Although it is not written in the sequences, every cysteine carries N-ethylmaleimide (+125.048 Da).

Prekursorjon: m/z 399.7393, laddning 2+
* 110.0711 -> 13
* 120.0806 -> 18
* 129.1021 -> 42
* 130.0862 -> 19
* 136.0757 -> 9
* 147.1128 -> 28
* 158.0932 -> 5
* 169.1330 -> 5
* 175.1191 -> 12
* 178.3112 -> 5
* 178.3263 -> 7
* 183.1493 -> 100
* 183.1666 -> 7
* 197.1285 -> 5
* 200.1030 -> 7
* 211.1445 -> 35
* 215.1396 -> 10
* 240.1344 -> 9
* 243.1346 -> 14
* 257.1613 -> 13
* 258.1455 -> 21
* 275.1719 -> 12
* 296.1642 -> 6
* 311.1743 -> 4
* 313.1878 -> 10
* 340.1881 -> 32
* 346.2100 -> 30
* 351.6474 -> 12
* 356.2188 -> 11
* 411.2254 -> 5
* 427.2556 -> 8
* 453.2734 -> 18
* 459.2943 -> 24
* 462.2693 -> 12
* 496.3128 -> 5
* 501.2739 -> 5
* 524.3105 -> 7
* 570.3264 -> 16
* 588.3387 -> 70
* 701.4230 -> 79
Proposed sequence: PLELAQK
Estimated confidence: moderate
Competing matches: PLEIAQK (very low)
The sequence fits with Ile and with Leu.
Precursor neutral mass: 797.464 Da
Identified fragments, taking the likeliest candidate: y1 = 147.1128, y2 = 275.1719, y3 = 346.2100, y4 = 459.2943, y5 = 588.3387, y6 = 701.4230, b2 = 211.1445, b3 = 340.1881, b4 = 453.2734, b5 = 524.3105, y1-H2O = 129.1021, y1-NH3 = 130.0862, y2-H2O = 257.1613, y2-NH3 = 258.1455, y5-H2O = 570.3264, a2 = 183.1493, a5 = 496.3128, internal AQ = 200.1030, internal LE-CO = 215.1396, internal LE = 243.1346, internal LAQ = 313.1878, internal LEL = 356.2188, internal LELA = 427.2556

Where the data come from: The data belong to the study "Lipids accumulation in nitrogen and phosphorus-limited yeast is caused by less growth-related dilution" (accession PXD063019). The study covers Yarrowia lipolytica and Rhodotorula toruloides. Conditions of this sample: strain: IFO0880; material: cells; method: label-free data-dependent acquisition, Orbitrap Fusion Lumos. Proteins were proteolysed with trypsin. For these spectra the fragmentation method was HCD.